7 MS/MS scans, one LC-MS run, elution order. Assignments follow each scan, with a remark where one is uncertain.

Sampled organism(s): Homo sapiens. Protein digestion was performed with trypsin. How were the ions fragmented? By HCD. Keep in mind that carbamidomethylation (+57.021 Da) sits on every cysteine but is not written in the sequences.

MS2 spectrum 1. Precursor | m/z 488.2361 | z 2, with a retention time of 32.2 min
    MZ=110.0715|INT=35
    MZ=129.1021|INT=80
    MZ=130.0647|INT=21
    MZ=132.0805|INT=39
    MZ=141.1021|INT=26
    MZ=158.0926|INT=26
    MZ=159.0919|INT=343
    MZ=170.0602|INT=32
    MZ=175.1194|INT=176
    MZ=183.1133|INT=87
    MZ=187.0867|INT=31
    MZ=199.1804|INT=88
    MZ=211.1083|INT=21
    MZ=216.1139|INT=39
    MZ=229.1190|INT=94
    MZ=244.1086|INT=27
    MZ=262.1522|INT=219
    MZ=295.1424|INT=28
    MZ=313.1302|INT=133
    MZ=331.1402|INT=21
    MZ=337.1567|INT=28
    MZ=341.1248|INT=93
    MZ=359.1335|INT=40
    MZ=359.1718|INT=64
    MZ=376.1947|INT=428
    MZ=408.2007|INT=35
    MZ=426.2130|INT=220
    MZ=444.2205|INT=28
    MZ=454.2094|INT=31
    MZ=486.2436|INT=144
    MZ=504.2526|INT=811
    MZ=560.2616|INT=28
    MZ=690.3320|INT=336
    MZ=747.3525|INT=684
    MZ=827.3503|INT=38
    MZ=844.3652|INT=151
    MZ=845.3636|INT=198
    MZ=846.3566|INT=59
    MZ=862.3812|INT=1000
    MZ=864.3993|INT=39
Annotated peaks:
* 175.1194 = y_1
* 262.1522 = y_2
* 376.1947 = y_3
* 504.2526 = y_4
* 690.3320 = y_5
* 747.3525 = y_6
* 862.3812 = y_7
* 229.1190 = b_2
* 158.0926 = y_1-NH3
* 359.1718 = y_3-NH3
* 486.2436 = y_4-H2O
* 337.1567 = y_5-NH3++
* 844.3652 = y_7-H2O
* 211.1083 = b_2-H2O
* 454.2094 = b_4-H2O
* 216.1139 = internal GW-CO
* 244.1086 = internal GW
* 359.1335 = internal N(+0.98)GW
* 159.0919 = immonium W
Plausible peptides:
- LN(+0.98)GWQNSR - 99%
PTMs: deamidation on N2 | From protein: Protein Smaug homolog 1 (SAMD4A, Q9UPU9) | Position in protein: 187-194 | Order not fixed by the main ion series: none

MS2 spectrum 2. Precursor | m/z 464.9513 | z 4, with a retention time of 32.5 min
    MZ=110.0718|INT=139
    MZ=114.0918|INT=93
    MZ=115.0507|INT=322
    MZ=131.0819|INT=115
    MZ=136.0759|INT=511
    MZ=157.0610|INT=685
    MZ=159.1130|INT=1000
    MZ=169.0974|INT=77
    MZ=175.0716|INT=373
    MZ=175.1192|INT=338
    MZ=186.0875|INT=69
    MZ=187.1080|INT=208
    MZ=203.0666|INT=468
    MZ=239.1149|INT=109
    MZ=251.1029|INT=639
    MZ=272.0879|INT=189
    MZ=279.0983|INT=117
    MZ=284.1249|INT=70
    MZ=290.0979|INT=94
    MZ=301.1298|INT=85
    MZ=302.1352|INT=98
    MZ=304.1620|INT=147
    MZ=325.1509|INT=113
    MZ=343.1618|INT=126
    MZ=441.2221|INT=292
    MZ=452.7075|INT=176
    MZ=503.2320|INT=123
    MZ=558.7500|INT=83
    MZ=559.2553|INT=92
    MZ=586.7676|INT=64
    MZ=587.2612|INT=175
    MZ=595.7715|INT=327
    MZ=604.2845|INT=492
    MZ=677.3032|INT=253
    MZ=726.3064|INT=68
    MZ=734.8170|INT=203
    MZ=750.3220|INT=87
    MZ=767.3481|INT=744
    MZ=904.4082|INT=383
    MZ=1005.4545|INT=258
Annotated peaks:
* 175.1192 = y_1
* 304.1620 = y_2
* 441.2221 = y_3
* 604.2845 = y_4
* 767.3481 = y_5
* 904.4082 = y_6
* 452.7075 = y_6++
* 1005.4545 = y_7
* 503.2320 = y_7++
* 595.7715 = y_9++
* 677.3032 = y_10++
* 734.8170 = y_11++
* 203.0666 = b_2
* 290.0979 = b_3
* 587.2612 = y_4-NH3
* 750.3220 = y_5-NH3
* 558.7500 = y_8-NH3++
* 586.7676 = y_9-H2O++
* 726.3064 = y_11-NH3++
* 272.0879 = b_3-H2O
* 175.0716 = a_2
* 159.1130 = internal SV-CO
* 169.0974 = internal SV-H2O
* 186.0875 = internal GQ
* 187.1080 = internal SV
* 239.1149 = internal TH
* 251.1029 = internal DY-CO
* 279.0983 = internal DY
* 284.1249 = internal DSV-H2O
* 301.1298 = internal HY
* 302.1352 = internal DSV
* 110.0718 = immonium H
* 136.0759 = immonium Y
* 559.2553 = y_8-NH3++ M+1
Plausible peptides:
- SDSVDYGQTHYYHQ(+0.98)R - 99%
PTMs: deamidation on Q14 | From protein: Protein Smaug homolog 1 (SAMD4A, Q9UPU9) | Position in protein: 166-180 | Order not fixed by the main ion series: S1-D2, G7-Q8

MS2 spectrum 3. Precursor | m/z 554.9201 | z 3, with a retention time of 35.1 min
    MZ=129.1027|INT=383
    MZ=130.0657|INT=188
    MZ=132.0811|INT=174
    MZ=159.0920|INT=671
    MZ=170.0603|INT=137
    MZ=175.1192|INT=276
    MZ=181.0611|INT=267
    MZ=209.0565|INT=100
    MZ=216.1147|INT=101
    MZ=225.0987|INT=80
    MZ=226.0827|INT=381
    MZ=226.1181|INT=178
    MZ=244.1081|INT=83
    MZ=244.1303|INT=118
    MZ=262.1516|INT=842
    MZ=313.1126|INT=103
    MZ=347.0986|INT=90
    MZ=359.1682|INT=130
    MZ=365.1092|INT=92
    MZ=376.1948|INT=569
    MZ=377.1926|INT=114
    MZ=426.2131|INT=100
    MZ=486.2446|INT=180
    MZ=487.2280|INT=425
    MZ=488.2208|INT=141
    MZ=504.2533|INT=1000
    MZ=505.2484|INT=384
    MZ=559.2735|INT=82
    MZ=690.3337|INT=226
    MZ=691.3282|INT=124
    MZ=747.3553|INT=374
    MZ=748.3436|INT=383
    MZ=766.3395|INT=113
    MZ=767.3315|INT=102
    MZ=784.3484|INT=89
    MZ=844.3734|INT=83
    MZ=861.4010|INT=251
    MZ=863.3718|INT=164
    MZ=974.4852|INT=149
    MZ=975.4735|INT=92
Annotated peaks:
* 175.1192 = y_1
* 262.1516 = y_2
* 376.1948 = y_3
* 504.2533 = y_4
* 690.3337 = y_5
* 747.3553 = y_6
* 861.4010 = y_7
* 974.4852 = y_8
* 359.1682 = y_3-NH3
* 486.2446 = y_4-H2O
* 487.2280 = y_4-NH3
* 844.3734 = y_7-NH3
* 226.0827 = b_2-H2O
* 313.1126 = b_3-H2O
* 784.3484 = b_7-H2O
* 216.1147 = internal GW-CO
* 244.1081 = internal GW
* 244.1303 = internal DK
* 159.0920 = immonium W
Plausible peptides:
- Q(+0.98)NSDDKLNGWQNSR - 55%
- QN(+0.98)SDDKLNGWQNSR - 35%
- QNSDDKLN(+0.98)GWQNSR - 10%
From protein: Protein Smaug homolog 1 (SAMD4A, Q9UPU9) | Position in protein: 181-194

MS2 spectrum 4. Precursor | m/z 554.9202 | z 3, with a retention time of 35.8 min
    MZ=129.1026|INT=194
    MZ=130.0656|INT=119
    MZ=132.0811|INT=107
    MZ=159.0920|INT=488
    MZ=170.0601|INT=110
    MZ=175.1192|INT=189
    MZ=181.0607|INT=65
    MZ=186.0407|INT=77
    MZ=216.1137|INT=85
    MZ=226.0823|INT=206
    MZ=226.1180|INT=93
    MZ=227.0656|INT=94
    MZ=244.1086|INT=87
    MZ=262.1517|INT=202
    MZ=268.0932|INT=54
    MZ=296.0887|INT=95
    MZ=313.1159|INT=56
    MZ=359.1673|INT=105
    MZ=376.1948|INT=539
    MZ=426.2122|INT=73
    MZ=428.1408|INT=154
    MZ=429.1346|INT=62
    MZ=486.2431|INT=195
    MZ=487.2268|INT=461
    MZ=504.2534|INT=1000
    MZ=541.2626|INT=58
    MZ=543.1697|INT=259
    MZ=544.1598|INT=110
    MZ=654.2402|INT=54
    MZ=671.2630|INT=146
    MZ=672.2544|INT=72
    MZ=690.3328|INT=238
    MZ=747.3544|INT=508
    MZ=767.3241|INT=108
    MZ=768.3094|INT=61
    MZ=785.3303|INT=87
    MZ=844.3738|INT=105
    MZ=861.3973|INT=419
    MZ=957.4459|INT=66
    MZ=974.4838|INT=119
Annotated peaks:
* 175.1192 = y_1
* 262.1517 = y_2
* 376.1948 = y_3
* 504.2534 = y_4
* 690.3328 = y_5
* 747.3544 = y_6
* 861.3973 = y_7
* 974.4838 = y_8
* 359.1673 = y_3-NH3
* 486.2431 = y_4-H2O
* 487.2268 = y_4-NH3
* 844.3738 = y_7-NH3
* 226.0823 = b_2-H2O
* 227.0656 = b_2-NH3
* 313.1159 = b_3-H2O
* 428.1408 = b_4-H2O
* 543.1697 = b_5-H2O
* 671.2630 = b_6-H2O
* 672.2544 = b_6-NH3
* 785.3303 = b_7-NH3
* 216.1137 = internal GW-CO
* 244.1086 = internal GW
* 159.0920 = immonium W
Plausible peptides:
- QN(+0.98)SDDKLNGWQNSR - 85%
- Q(+0.98)NSDDKLNGWQNSR - 10%
PTMs: deamidation on N2 | From protein: Protein Smaug homolog 1 (SAMD4A, Q9UPU9) | Position in protein: 181-194 | Order not fixed by the main ion series: Q1-K6

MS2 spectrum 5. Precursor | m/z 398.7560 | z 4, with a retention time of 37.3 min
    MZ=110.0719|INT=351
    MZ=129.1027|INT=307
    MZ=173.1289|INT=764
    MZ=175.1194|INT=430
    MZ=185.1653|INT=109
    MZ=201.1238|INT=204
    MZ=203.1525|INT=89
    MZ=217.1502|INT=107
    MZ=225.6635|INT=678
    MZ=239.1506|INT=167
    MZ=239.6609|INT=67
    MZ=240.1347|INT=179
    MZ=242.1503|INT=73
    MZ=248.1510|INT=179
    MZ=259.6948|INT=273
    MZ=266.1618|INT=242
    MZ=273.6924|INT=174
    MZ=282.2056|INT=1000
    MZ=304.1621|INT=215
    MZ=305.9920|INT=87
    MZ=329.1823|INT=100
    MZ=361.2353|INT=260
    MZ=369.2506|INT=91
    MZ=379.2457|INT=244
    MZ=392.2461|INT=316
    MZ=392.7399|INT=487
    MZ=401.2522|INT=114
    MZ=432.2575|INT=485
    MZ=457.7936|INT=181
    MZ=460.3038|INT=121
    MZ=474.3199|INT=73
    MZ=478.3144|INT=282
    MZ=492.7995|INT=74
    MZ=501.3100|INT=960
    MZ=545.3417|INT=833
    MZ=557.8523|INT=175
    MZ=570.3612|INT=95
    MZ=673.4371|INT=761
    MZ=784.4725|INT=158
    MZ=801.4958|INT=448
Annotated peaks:
* 175.1194 = y_1
* 304.1621 = y_2
* 432.2575 = y_3
* 545.3417 = y_4
* 673.4371 = y_5
* 801.4958 = y_6
* 401.2522 = y_6++
* 457.7936 = y_7++
* 501.3100 = y_8++
* 557.8523 = y_9++
* 266.1618 = b_2
* 379.2457 = b_3
* 478.3144 = b_4
* 239.6609 = b_4++
* 784.4725 = y_6-NH3
* 392.2461 = y_6-H2O++
* 392.7399 = y_6-NH3++
* 492.7995 = y_8-NH3++
* 248.1510 = b_2-H2O
* 361.2353 = b_3-H2O
* 460.3038 = b_4-H2O
* 173.1289 = internal IS-CO
* 201.1238 = internal IS
* 242.1503 = internal IQ
* 329.1823 = internal SIQ
* 110.0719 = immonium H
Plausible peptides:
- HKIVISIQKLKER - 99%
PTMs: none | From protein: Protein Smaug homolog 1 (SAMD4A, Q9UPU9) | Position in protein: 371-383 | Order not fixed by the main ion series: H1-K2

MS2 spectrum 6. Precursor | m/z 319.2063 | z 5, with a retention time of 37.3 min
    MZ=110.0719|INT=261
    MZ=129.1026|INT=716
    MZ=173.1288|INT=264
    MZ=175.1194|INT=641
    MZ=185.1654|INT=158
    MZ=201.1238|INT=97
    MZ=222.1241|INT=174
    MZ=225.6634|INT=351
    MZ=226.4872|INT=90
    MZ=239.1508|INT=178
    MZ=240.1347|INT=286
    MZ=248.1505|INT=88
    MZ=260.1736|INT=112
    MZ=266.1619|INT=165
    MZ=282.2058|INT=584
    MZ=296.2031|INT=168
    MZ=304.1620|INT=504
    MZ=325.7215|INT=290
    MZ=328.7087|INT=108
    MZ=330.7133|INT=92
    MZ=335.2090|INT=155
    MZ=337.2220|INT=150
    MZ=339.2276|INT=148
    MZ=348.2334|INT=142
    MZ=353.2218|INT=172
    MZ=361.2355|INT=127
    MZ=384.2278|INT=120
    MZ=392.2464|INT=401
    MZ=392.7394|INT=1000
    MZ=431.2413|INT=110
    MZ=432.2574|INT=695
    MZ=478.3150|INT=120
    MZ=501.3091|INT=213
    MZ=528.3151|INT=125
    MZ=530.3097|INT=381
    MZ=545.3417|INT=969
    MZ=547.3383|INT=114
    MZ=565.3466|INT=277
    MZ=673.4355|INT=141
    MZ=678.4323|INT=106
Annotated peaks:
* 175.1194 = y_1
* 304.1620 = y_2
* 432.2574 = y_3
* 545.3417 = y_4
* 673.4355 = y_5
* 337.2220 = y_5++
* 501.3091 = y_8++
* 266.1619 = b_2
* 478.3150 = b_4
* 296.2031 = b_5++
* 678.4323 = b_6
* 528.3151 = y_4-NH3
* 328.7087 = y_5-NH3++
* 392.2464 = y_6-H2O++
* 392.7394 = y_6-NH3++
* 248.1505 = b_2-H2O
* 361.2355 = b_3-H2O
* 330.7133 = b_6-H2O++
* 173.1288 = internal IS-CO
* 201.1238 = internal IS
* 110.0719 = immonium H
Plausible peptides:
- HKIVISIQKLKER - 99%
PTMs: none | From protein: Protein Smaug homolog 1 (SAMD4A, Q9UPU9) | Position in protein: 371-383 | Order not fixed by the main ion series: H1-K2, I3-V4, I7-Q8

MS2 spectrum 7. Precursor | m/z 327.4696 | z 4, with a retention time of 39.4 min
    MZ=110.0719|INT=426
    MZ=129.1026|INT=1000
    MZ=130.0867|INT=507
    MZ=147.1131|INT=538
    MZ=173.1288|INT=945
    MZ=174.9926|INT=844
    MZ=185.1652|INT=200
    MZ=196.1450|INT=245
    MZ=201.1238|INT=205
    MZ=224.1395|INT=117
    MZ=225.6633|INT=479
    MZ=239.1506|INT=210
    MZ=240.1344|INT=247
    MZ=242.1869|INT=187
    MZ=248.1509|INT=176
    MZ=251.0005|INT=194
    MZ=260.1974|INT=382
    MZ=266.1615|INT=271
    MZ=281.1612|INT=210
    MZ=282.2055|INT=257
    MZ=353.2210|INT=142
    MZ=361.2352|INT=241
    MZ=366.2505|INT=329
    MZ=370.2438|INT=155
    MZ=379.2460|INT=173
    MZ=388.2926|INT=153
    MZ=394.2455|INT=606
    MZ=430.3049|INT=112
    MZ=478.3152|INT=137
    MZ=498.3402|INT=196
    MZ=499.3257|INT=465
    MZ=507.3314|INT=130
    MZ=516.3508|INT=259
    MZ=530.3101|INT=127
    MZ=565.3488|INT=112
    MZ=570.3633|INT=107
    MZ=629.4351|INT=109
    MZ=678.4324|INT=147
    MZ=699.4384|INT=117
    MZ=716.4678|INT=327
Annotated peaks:
* 147.1131 = y_1
* 260.1974 = y_2
* 388.2926 = y_3
* 516.3508 = y_4
* 629.4351 = y_5
* 716.4678 = y_6
* 266.1615 = b_2
* 379.2460 = b_3
* 478.3152 = b_4
* 678.4324 = b_6
* 129.1026 = y_1-H2O
* 130.0867 = y_1-NH3
* 242.1869 = y_2-H2O
* 498.3402 = y_4-H2O
* 499.3257 = y_4-NH3
* 699.4384 = y_6-NH3
* 248.1509 = b_2-H2O
* 361.2352 = b_3-H2O
* 370.2438 = internal IQK
* 110.0719 = immonium H
Plausible peptides:
- HKIVISIQKLK - 99%
PTMs: none | From protein: Protein Smaug homolog 1 (SAMD4A, Q9UPU9) | Position in protein: 371-381 | Order not fixed by the main ion series: H1-K2